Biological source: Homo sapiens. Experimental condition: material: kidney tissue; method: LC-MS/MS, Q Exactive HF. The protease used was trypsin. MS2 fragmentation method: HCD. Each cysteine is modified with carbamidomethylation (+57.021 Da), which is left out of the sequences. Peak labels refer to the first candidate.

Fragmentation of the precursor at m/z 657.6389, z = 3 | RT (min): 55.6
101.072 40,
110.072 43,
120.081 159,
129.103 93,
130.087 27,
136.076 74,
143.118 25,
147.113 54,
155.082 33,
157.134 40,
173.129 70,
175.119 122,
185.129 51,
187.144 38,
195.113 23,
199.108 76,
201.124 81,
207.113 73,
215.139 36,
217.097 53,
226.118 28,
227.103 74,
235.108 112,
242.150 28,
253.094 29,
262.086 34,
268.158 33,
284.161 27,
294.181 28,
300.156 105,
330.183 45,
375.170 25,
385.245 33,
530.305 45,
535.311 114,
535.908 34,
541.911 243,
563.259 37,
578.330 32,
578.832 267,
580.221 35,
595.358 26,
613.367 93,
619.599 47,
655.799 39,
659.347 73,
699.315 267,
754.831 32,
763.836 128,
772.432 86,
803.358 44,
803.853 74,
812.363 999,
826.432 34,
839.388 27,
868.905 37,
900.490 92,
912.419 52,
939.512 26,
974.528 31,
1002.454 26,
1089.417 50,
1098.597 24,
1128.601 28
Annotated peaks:
101.072: imm(Q)
120.081: imm(F)
173.129: int SI-CO
175.119: y1
199.108: int PE-CO
201.124: int SI
207.113: a2
217.097: b2-H2O
227.103: int PE
235.108: b2
268.158: y4^2
330.183: b3-H2O
535.311: y4
541.911: y15^3
563.259: y10^2
655.799: y12^2
699.315: y13^2
754.831: y14-H2O^2
763.836: y14^2
803.358: y15-H2O^2
803.853: y15-NH3^2
812.363: y15^2
868.905: y16^2
912.419: y17^2
Leading candidate: FSIPESGQGGTEMDGFRR
Assignment confidence: 0.99
Monoisotopic mass: 1969.8952 Da
Error: -0.2 ppm
Cleavages seen: 9 of 17
Organism: Homo sapiens
Order not shown by the fragments: G7-Q8, G9-D14, G15-R17